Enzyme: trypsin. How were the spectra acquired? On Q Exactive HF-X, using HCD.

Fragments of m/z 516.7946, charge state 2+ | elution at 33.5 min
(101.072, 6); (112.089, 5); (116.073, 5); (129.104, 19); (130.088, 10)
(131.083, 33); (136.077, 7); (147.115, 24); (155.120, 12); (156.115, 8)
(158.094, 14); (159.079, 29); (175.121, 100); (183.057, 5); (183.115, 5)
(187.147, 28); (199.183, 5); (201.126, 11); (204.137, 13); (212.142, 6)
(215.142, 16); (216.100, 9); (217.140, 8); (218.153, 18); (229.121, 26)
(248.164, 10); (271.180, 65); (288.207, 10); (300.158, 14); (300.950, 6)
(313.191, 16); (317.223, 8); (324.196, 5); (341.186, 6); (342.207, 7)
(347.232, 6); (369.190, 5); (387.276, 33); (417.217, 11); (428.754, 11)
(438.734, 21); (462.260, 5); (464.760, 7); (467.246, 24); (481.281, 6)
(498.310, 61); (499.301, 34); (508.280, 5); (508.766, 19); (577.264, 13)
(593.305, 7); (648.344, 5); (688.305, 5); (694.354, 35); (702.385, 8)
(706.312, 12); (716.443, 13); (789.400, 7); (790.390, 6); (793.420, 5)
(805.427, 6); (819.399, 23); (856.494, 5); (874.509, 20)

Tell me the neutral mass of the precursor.
From (m/z − 1.00728) × 2 we get 1031.575 Da.

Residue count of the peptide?
A total of 11 residues.

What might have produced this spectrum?
SAGTSAQILGK, almost certain

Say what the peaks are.
m/z 101.072: Q immonium
m/z 129.104: y1-H2O
m/z 130.088: y1-NH3
m/z 131.083: a2
m/z 147.115: y1
m/z 159.079: b2
m/z 204.137: y2
m/z 216.100: b3
m/z 317.223: y3
m/z 428.754: y9-H2O(2+)
m/z 464.760: y10-NH3(2+)
m/z 508.280: precursor-NH3(2+)
m/z 716.443: y7
m/z 856.494: y9-H2O
m/z 874.509: y9

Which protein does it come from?
Large ribosomal subunit protein uL2 (rplB, A0AB35G078, Leuconostoc gelidum), residues 157 to 167.